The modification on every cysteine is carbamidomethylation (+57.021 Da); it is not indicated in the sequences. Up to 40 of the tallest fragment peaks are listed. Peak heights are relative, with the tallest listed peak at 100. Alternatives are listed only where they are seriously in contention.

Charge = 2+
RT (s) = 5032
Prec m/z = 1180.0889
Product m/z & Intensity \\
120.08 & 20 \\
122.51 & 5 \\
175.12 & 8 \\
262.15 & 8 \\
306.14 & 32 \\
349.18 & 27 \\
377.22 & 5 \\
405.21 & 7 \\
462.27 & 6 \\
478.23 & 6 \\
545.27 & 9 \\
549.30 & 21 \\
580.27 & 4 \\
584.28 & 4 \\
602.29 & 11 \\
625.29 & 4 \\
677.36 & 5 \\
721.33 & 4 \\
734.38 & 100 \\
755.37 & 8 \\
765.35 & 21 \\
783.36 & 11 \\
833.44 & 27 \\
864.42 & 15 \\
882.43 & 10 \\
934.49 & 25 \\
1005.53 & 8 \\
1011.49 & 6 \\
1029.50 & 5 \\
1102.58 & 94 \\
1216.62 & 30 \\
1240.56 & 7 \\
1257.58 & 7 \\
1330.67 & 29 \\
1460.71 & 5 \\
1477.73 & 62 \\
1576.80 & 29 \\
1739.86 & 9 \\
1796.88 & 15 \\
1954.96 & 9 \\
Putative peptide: TGFVGTGYVFNNPATVGQSISSR (0.99)
Matched intensity: 95%
Bond coverage: 18 of 22
Observed mass: 2358.163 Da
What each peak is: F immonium (120.08), y1 (175.12), y2 (262.15), b3 (306.14), y3 (349.18), a4 (377.22), b4 (405.21), b6-H2O (545.27), y5 (549.30), b7-H2O (602.29), y6 (677.36), y7 (734.38), a8 (755.37), b8-H2O (765.35), b8 (783.36), y8 (833.44), b9-H2O (864.42), b9 (882.43), y9 (934.49), y10 (1005.53), b10-H2O (1011.49), b10 (1029.50), y11 (1102.58), y12 (1216.62), b12-NH3 (1240.56), b12 (1257.58), y13 (1330.67), y14-NH3 (1460.71), y14 (1477.73), y15 (1576.80), y16 (1739.86), y17 (1796.88), y19 (1954.96)

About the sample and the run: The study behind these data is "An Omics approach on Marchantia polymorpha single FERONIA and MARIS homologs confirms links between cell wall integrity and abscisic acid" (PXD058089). Species of origin: Marchantia polymorpha. Experimental condition: run type: fraction series; material: thallus with rhizoids; pooled conditions: Tak-1, Tak-2, Mpfer-1, Mpmri-1; extract: strong cation exchange fractionation; fraction: SCX fraction 7. Digestion: trypsin. The measurements used Q Exactive Plus as the mass spectrometer and HCD for fragmentation.